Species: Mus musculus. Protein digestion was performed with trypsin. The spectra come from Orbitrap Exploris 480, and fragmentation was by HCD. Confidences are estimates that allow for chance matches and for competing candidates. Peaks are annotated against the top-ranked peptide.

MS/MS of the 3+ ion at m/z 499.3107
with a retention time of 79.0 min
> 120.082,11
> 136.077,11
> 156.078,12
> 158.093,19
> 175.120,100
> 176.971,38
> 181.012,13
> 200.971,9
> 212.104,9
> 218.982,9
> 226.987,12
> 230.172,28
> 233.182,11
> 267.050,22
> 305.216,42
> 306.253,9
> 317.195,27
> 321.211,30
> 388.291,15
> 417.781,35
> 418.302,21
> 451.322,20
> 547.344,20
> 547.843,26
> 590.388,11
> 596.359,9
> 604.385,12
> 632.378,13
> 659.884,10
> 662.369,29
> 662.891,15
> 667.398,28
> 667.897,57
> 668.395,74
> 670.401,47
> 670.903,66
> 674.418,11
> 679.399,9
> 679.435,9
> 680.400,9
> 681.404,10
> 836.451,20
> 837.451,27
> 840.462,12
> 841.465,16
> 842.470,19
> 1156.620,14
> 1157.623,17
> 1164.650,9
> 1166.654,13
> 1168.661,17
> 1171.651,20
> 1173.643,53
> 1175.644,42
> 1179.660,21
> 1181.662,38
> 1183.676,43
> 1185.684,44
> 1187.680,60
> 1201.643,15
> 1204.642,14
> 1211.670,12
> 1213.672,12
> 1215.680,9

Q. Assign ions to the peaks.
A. 175.120 = y1 +R | 417.781 = y4²⁺ +K(tmtpro)LN | 418.302 = b1 +(tmtpro)-L | 547.344 = b2 +E | 662.369 = b3 +D | 547.843 = b4²⁺ +K(tmtpro) | 604.385 = b5²⁺ +L | 158.093 = y1-NH3 | 305.216 = cleaved tag

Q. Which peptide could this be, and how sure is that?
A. (tmtpro)-LEDK(tmtpro)LNR (almost certain)

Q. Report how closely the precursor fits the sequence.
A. Calculation gives m/z 499.3078, hence an error of +5.8 ppm.

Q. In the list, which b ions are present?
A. b1, b2, b3, b4 and b5.